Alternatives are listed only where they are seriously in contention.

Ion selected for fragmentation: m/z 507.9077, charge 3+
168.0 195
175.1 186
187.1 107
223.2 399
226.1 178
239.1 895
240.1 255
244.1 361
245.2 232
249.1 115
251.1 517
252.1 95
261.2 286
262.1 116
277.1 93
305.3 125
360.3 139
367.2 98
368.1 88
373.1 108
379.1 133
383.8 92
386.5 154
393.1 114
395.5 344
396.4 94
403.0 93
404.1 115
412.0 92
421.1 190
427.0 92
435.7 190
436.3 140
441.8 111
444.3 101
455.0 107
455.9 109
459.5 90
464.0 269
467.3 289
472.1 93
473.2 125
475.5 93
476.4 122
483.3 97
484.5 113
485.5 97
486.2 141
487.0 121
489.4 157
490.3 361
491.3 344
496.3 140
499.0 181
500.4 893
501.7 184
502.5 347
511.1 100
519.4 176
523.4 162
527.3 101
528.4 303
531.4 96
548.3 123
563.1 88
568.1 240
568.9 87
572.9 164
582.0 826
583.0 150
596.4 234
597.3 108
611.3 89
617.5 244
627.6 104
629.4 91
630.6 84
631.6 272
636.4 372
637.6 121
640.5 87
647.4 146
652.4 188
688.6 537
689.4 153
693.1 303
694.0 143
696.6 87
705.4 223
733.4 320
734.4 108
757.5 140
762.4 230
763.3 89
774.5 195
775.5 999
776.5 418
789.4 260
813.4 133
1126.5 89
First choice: HLTDEHHEYVNK
Certainty: almost certain
Lower-ranked matches: -
Modified residues: none
Error: +0.3 ppm
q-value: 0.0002
Observed mass: 1520.701 Da
Order not fixed by the main ion series: T3-D4
Annotated peaks: a2 (223.2), y2-17 (244.1), b2 (251.1), y2 (261.2), y3 (360.3), b6(2+) (367.2), y6(2+) (395.5), b7(2+) (435.7), y7(2+) (464.0), b4 (467.3), b8(2+) (500.4), y4 (523.4), y8(2+) (528.4), b9(2+) (582.0), b5 (596.4), b5+i (597.3), b10(2+) (631.6), y10(2+) (636.4), y5 (652.4), b11(2+) (688.6), y11(2+) (693.1), b6 (733.4), b6+i (734.4), y6 (789.4)

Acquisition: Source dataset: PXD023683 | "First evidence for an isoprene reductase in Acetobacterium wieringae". An anaerobic enrichment culture dominated by Acetobacterium wieringae (with a minor Comamonas sp.) was grown on H2/bicarbonate with or without isoprene to find proteins involved in isoprene reduction to methylbutene. Label-free comparative metaproteomics of replicate cultures from both conditions was combined with metagenome-assembled genomes. Conditions of this sample: organism: enrichment culture (Acetobacterium wieringae and Comamonas sp.); material: cells; medium: H2/bicarbonate minimal medium; treatment: isoprene; time: 10 days. Protein cleavage by trypsin. The spectra come from Orbitrap Fusion Lumos, and fragmentation was by HCD. Fragment masses are of low resolution, good to about 0.5 m/z.